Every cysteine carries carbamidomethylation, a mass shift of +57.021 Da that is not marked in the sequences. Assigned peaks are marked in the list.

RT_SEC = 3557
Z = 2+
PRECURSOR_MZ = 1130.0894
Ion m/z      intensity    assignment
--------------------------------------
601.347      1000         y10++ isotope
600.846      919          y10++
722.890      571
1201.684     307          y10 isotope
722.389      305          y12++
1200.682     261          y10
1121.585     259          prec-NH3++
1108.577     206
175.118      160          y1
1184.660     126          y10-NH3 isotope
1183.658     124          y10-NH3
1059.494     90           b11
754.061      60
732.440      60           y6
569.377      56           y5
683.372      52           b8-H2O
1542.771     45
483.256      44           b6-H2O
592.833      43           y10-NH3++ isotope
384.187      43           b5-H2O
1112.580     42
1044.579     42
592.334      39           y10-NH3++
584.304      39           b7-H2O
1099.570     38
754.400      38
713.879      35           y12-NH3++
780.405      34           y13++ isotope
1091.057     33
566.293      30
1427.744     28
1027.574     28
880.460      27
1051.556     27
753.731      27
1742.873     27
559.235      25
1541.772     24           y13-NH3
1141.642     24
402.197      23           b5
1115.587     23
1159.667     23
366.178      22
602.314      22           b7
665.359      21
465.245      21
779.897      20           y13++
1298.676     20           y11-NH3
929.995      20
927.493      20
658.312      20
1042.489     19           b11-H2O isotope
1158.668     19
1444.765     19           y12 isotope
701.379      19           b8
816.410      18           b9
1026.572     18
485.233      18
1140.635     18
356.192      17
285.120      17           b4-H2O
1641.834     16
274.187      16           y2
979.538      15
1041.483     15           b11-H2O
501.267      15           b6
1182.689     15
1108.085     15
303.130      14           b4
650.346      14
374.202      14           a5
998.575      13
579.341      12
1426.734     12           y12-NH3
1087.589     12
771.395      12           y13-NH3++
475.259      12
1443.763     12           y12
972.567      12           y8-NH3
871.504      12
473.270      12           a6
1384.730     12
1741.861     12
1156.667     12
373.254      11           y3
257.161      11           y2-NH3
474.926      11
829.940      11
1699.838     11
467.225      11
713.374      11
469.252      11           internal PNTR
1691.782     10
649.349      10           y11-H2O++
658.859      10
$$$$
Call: GTGSVVTVDQDPNTRYPVVVR
Confidence: secure
Explained intensity: 71%
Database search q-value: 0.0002
Organism: Pisum sativum
Measured neutral mass: 2258.164 Da

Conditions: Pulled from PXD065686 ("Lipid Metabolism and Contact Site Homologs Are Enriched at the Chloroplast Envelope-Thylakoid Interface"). Taxon: Lathyrus oleraceus. Sample details: material: chloroplast membrane fraction; extract: sucrose gradient membrane fraction, in-gel tryptic digest. The proteins underwent trypsin digestion. Data were collected on Orbitrap Eclipse.